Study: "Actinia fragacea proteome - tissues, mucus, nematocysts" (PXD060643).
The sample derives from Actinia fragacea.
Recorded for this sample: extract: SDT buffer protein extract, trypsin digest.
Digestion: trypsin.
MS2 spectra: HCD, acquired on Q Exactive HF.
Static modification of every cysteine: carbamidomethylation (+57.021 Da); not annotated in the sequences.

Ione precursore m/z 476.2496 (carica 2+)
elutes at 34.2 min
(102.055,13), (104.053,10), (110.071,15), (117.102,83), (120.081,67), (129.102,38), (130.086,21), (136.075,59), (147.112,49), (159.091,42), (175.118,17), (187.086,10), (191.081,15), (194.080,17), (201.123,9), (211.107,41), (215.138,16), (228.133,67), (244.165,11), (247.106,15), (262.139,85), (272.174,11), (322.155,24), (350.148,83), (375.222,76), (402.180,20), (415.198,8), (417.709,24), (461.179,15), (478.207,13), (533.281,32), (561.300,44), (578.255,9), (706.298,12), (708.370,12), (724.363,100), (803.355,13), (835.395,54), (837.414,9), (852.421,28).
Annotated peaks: 147.112 -> y1 | 262.139 -> y2 | 375.222 -> y3 | 561.300 -> y4 | 724.363 -> y5 | 852.421 -> y6 | 228.133 -> b2 | 129.102 -> y1-H2O | 130.086 -> y1-NH3 | 835.395 -> y6-NH3 | 417.709 -> y6-H2O^2+ | 211.107 -> b2-NH3 | 322.155 -> internal YW-CO | 350.148 -> internal YW | 415.198 -> internal WID | 478.207 -> internal QYW | 578.255 -> internal YWID | 136.075 -> immonium Y | 159.091 -> immonium W
Top hit: VQYWIDK
Confidence in the match: very high
Explained intensity: 67%
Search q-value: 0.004
From protein: Acidic mammalian chitinase-like (LOC116307680, A0A6P8J1N3)
Location: 245-251